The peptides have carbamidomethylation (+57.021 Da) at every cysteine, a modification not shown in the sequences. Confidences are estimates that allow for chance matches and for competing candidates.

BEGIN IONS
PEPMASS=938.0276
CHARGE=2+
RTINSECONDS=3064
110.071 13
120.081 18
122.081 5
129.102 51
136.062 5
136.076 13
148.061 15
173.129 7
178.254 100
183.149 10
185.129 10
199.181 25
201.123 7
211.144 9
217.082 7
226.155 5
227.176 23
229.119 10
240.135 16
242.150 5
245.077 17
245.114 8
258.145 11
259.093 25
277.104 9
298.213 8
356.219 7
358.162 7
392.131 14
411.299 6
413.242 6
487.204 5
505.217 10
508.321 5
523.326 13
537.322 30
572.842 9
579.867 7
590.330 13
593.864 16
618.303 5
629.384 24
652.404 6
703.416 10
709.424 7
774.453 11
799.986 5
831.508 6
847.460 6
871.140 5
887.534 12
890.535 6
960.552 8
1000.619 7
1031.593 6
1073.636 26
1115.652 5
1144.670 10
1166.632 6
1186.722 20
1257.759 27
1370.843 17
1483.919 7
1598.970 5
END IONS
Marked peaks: 148.06 is y1 +E, 277.10 is y2 +E, 392.13 is y3 +D, 505.22 is y4 +L, 618.30 is y5 +L, 1166.63 is y11, 227.18 is b2 +LI, 356.22 is b3 +E, 652.40 is b6 +KPA, 709.42 is b7 +G, 960.55 is b10 +PPG, 1073.64 is b11 +I, 537.32 is b11(2+), 1186.72 is b12 +L, 593.86 is b12(2+), 1257.76 is b13 +A, 629.38 is b13(2+), 1370.84 is b14 +L, 1483.92 is b15 +L, 799.99 is b16(2+) +D, 259.09 is y2-H2O, 487.20 is y4-H2O, 199.18 is a2, 185.13 is LA internal, 201.12 is LD-CO internal, 217.08 is DE-CO internal, 226.16 is KP internal, 229.12 is LD internal, 240.14 is EK-H2O internal, 245.08 is DE internal, 258.15 is EK internal, 298.21 is ILA internal, 358.16 is LDE internal, 411.30 is ILAL internal, 413.24 is ALLD internal
Best match: LIEKPAGPPGILALLDEE (prob. 0.99)
Modified residues: none
Elemental formula: C86H143N19O27
Calculated monoisotopic mass: 1874.0401 Da
Precursor mass error: +0.3 ppm
Intensity explained: 54%
Cleavages seen: 12 of 17
Protein match: Myosin-9 (MYH9, P35579)
Location: 514-531
Protein's organism: Homo sapiens
Peptide ends: one end was not made by the enzyme
Order not fixed by the main ion series: K4-A6, P8-G10

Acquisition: This sample is of Homo sapiens origin. Sample details: material: cell lysate affinity pull-down; extract: anti-HA pull-down. Digested with Glu-C. Peptides were fragmented with HCD and the spectra were recorded on Orbitrap Fusion Lumos.